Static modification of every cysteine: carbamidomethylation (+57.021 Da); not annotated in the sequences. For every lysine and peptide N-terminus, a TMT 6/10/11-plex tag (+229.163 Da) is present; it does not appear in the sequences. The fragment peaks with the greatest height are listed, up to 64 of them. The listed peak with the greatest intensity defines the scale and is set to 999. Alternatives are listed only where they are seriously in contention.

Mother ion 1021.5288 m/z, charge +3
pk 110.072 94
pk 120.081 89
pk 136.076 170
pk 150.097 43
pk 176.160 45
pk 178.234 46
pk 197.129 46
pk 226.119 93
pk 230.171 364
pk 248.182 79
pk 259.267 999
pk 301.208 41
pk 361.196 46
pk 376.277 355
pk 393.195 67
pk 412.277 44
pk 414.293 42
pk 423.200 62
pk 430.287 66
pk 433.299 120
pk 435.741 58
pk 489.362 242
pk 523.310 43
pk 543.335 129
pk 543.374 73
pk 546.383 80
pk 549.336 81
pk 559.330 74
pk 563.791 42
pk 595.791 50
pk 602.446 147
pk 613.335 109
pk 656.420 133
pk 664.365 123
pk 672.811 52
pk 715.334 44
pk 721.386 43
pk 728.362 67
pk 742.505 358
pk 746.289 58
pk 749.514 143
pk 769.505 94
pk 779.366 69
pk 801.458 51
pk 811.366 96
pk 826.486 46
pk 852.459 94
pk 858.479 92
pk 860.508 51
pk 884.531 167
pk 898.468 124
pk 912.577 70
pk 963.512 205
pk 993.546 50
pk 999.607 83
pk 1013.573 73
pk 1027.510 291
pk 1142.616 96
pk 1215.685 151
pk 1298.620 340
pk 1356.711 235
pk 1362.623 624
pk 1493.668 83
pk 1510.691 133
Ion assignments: 376.28 (y1), 489.36 (y2), 602.45 (y3), 749.51 (y4), 912.58 (y5), 999.61 (y6), 1215.69 (y8), 613.34 (b3), 728.36 (b4), 393.20 (b5++), 898.47 (b6), 1027.51 (b7), 595.79 (b8++), 1362.62 (b10), 1493.67 (b11), 811.37 (b12++), 412.28 (b2-CH4SO), 549.34 (b3-CH4SO), 664.37 (b4-CH4SO), 721.39 (b5-CH4SO), 963.51 (b7-CH4SO), 1298.62 (b10-CH4SO), 672.81 (b10-H2O++), 423.20 (internal HN[+0.9840]GI), 110.07 (H immonium), 120.08 (F immonium), 136.08 (Y immonium), 230.17 (cleaved tag)
Call: M[+15.9949]VHN[+0.9840]GIEYGDMQLISESYFILK [98%]
Formula: C133[13C]8H218N28[15N]2O41S2; Calculated mass: 3061.5546 Da; Matched intensity: 52%; Bonds covered: 16 of 21; Taxon: Bacillus subtilis

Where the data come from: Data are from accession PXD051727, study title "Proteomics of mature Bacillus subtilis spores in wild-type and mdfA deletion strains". The sample comes from Bacillus subtilis PY79. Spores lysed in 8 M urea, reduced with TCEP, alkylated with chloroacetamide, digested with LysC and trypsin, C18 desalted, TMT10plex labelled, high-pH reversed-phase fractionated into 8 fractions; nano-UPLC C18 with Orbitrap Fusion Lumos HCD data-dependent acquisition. Sample details: strain: PY79; material: mature spores; extract: high pH reversed-phase peptide fraction; fraction: 4. The protease used was trypsin.